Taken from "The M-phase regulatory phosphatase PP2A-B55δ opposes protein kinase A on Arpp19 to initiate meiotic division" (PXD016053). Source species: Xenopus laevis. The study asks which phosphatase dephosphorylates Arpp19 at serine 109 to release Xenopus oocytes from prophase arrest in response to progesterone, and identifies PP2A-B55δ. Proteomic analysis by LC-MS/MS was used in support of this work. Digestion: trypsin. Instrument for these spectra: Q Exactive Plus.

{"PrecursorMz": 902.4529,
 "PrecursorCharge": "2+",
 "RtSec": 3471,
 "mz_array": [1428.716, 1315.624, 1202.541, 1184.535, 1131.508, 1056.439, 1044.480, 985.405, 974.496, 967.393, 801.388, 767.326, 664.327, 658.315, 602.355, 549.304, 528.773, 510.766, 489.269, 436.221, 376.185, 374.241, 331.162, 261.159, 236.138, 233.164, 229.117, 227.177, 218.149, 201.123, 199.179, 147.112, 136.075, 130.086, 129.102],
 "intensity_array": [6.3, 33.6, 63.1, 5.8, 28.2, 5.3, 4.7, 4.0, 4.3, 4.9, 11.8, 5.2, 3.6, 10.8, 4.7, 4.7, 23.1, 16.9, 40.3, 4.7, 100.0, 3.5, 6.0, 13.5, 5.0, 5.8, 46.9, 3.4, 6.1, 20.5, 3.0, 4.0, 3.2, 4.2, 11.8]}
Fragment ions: 147.112 [y1+]; 218.149 [y2+]; 436.221 [y4+]; 549.304 [y5+]; 664.327 [y6+]; 801.388 [y7+]; 1044.480 [y9+]; 1131.508 [y10+]; 1202.541 [y11+]; 1315.624 [y12+]; 658.315 [y12++]; 1428.716 [y13+]; 229.117 [b2+]; 376.185 [b3+]; 489.269 [b4+]; 602.355 [b5+]; 129.102 [y1-H2O+]; 130.086 [y1-NH3+]; 1184.535 [y11-H2O+]; 201.123 [a2+]; 233.164 [int LF-CO]; 261.159 [int LF]; 374.241 [int LFL]
Peptide call: DLFLIASNEHDLSMAK
Match probability: 99%
PTMs: none
Chemical formula: C79H126N20O26S
Calculated mass: 1802.8873 Da
Share of listed intensity explained: 84%
Backbone bonds with an ion: 12 of 15
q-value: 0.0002
Protein's organism: Xenopus laevis